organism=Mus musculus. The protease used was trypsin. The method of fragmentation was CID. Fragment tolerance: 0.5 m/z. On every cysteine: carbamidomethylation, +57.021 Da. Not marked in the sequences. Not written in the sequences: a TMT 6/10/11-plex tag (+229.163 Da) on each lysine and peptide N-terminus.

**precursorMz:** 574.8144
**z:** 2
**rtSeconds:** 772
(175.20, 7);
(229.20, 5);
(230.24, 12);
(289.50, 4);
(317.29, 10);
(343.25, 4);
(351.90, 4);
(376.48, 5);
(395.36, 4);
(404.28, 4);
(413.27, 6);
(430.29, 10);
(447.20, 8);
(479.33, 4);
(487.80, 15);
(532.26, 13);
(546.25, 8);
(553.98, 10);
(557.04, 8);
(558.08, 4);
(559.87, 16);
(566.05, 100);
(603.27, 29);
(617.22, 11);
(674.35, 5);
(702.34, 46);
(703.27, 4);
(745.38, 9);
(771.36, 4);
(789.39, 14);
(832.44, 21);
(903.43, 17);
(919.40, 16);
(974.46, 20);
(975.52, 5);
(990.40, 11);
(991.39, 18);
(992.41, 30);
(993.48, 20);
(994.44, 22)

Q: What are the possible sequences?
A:
* SSQAVSNAR: 99%

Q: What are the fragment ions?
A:
* 175.20 = y1
* 229.20 = y2-NH3
* 317.29 = b1
* 343.25 = y3-NH3
* 404.28 = b2
* 447.20 = y4
* 532.26 = b3
* 546.25 = y5
* 566.05 = prec-H2O(2+)
* 603.27 = b4
* 617.22 = y6
* 674.35 = a5
* 702.34 = b5
* 703.27 = b5 13C
* 745.38 = y7
* 771.36 = b6-H2O
* 789.39 = b6
* 832.44 = y8
* 903.43 = b7
* 974.46 = b8
* 975.52 = b8 13C

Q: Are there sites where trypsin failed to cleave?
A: No missed sites.

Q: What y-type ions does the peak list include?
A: y1, y4, y5, y6, y7 and y8.

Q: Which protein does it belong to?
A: Glyoxalase domain-containing protein 4 (Glod4, Q9CPV4), residues 93 to 101.

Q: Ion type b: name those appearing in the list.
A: b1, b2, b3, b4, b5, b6, b7 and b8.